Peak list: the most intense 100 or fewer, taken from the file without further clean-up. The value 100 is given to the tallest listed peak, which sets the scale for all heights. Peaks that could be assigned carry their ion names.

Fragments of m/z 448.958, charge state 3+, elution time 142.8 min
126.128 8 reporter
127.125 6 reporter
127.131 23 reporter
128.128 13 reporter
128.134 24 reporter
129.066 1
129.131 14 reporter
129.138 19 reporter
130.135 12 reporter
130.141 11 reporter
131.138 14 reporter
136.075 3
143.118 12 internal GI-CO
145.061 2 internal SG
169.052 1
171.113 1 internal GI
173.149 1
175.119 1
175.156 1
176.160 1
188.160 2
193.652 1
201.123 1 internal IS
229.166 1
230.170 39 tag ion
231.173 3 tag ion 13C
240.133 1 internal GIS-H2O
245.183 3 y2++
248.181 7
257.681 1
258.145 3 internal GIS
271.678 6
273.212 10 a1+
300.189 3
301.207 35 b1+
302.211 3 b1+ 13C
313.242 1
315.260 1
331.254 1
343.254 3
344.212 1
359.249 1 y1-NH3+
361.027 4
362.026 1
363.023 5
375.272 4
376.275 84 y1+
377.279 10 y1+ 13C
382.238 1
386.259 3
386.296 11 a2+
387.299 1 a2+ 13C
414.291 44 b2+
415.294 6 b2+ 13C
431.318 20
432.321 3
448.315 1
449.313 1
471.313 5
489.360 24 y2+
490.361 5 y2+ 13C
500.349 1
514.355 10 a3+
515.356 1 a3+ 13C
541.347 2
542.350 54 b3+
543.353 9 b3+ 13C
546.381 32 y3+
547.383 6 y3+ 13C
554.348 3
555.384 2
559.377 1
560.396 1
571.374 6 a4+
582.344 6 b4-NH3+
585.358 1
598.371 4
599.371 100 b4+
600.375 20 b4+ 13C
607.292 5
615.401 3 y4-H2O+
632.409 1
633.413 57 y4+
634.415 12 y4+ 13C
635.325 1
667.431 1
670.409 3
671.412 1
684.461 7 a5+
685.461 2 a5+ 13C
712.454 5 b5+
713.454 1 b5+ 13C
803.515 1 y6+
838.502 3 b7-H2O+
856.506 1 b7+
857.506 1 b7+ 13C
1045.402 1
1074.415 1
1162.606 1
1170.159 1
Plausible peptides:
1. [+229.1629]-ALQGISGLK[+229.1629], probability 0.99
PTMs: a TMT 6/10/11-plex tag on the N-terminus and a TMT 6/10/11-plex tag on K9; Formula: C55[13C]8H111N13[15N]2O16; Explained intensity: 87%; Backbone bonds with an ion: 8 of 8; Protein's organism: Homo sapiens; Measured neutral mass: 1343.852 Da; Residues the ladder does not order: none

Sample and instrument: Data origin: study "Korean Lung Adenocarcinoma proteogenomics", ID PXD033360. The sample comes from Homo sapiens. The proteins had been digested by trypsin. Tandem mass spectra were obtained on Q Exactive by means of HCD fragmentation.